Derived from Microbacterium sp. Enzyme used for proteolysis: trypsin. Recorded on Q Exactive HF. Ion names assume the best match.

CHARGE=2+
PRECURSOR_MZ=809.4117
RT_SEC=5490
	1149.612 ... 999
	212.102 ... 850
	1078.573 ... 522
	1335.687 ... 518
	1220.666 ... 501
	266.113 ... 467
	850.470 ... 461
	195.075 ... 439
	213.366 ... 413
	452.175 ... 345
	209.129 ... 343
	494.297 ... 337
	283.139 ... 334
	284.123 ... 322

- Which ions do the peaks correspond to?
  195.075 [b2-NH3], 212.102 [b2], 266.113 [b3-NH3], 283.139 [b3], 284.123 [PAD internal], 452.175 [b5-NH3], 494.297 [y4], 850.470 [y7], 1078.573 [y9], 1149.612 [y10], 1220.666 [y11], 1335.687 [y12]

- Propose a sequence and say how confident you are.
  NPADAADLVQETFVK
Probability correct: 0.99

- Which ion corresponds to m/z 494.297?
  The ion observed at m/z 494.297 is y4. It represents the last 4 residues (TFVK), charge 1+.